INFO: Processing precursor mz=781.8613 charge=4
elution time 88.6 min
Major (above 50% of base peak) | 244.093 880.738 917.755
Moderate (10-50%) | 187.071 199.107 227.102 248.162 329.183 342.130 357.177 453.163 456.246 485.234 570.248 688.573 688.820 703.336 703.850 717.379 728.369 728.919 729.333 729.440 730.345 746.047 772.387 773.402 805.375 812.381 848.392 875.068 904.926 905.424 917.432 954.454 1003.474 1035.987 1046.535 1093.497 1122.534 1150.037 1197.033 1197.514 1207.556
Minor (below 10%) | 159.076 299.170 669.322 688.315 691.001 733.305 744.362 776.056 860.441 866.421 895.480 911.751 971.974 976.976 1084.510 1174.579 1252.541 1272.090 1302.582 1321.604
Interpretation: DAGIQPEDIDYVNAHGTSTHHNDLFETK
ID confidence: 99%
PTMs: none
Chemical formula: C134H198N38O49
Precursor error: -0.3 ppm
Intensity explained: 54%
Bonds covered: 16 of 27
Species: Enterocloster citroniae
Precursor neutral mass: 3123.416 Da
Order not shown by the fragments: D1-A2, N13-A14, H15-G16, T17-H20, N22-E26, T27-K28
Annotation: y23³⁺ 880.74, b3 244.09, y19²⁺ 1093.50, a4 329.18, b4 357.18, y16²⁺ isotope 905.42, y21²⁺ 1207.56, y18²⁺ 1035.99, int(PED) 342.13, y16²⁺ 904.93, y17²⁺ 954.45, y2 248.16, b5 485.23, y14²⁺ 812.38, y20²⁺ 1150.04, y8 1003.47, int(PE) 227.10, y21³⁺ 805.38, b16²⁺ 848.39, y19³⁺ 729.33, int(PE-CO) 199.11, b2 187.07, y9-H2O 1122.53, a2 159.08, y22²⁺ 1272.09, y7 866.42, y19-H2O²⁺ 1084.51, int(GIQ) 299.17, int(PEDIDY) 733.31, y18³⁺ 691.00

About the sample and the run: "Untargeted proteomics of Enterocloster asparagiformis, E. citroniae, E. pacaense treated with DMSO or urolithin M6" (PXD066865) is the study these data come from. Recorded for this sample: material: cell lysate; treatment: vehicle (DMSO); time: 4 h. The digesting enzyme was trypsin. Instrument | Orbitrap Fusion.